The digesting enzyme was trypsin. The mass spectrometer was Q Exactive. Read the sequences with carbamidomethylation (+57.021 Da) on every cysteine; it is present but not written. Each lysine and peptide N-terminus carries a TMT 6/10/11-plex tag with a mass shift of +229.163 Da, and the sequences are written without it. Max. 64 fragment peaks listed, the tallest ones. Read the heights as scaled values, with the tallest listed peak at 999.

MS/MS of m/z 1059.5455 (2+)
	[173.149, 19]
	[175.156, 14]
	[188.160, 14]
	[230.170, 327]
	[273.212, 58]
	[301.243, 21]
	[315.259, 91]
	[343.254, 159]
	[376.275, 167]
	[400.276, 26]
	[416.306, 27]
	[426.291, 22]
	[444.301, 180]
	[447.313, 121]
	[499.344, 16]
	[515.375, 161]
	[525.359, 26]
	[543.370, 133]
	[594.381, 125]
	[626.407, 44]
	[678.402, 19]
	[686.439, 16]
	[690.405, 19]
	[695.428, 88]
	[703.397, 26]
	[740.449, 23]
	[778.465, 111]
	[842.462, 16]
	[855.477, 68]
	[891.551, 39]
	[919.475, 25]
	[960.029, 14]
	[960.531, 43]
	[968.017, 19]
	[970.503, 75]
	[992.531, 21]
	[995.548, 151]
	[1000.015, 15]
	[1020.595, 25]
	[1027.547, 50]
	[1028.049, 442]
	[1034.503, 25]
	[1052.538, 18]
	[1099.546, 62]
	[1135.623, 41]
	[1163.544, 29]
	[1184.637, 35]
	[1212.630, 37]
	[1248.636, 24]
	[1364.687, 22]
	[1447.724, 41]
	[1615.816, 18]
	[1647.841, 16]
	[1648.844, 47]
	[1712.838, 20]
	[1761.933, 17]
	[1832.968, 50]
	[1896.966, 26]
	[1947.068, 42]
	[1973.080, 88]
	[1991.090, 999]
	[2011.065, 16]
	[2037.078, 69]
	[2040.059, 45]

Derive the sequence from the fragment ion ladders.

Precursor: m/z 1059.5455; charge: 2+; neutral mass: 2117.076 Da.

For the y series, read from the C-terminus and start from water plus a proton (19.018):
y1 376.275: +357.257 = K(+229.16)
y2 447.313: +71.038 = A
y3 594.381: +147.068 = F
y4 695.428: +101.047 = T
y5 842.462: +147.034 = M(+15.99)
Subtracting the last y ion from MH+: 1275.62 = unidentified residues

b series, N-terminal end first, starting from the mass of a proton (1.007):
b1 343.254: +342.247 = L/I with the terminal +229.16
b2 444.301: +101.047 = T
b3 543.370: +99.069 = V
b4 690.405: +147.035 = M(+15.99)
b6 919.475: +229.070 = perhaps D + N (order unknown)
b7 1034.503: +115.028 = D
b8 1163.544: +129.041 = E

From b 1163.544, y 842.462 and the neutral mass: 113.08 = L/I

These steps get as far as LTVM(ox)[229.070 Da]DELM(ox)TFAK, leaving the gaps open. Any L could be I.

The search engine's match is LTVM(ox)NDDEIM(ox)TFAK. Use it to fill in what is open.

229.070: ND, 229.070 by calculation
Peptide mass: 2117.079 Da (calculated).

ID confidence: confident, 99%
Peak assignments: 376.275 is y1, 447.313 is y2, 594.381 is y3, 695.428 is y4, 842.462 is y5, 343.254 is b1, 444.301 is b2, 543.370 is b3, 690.405 is b4, 919.475 is b6, 1034.503 is b7, 1163.544 is b8, 678.402 is y4-17, 778.465 is y5-64, 891.551 is y6-64, 1020.595 is y7-64, 1135.623 is y8-64, 1364.687 is y10-64, 426.291 is b2-18, 525.359 is b3-18, 626.407 is b4-64, 740.449 is b5-64, 855.477 is b6-64, 970.503 is b7-64, 1099.546 is b8-64, 1212.630 is b9-64, 315.259 is a1, 416.306 is a2, 515.375 is a3, 1027.547 is precursor-64^2+, 230.170 is cleaved tag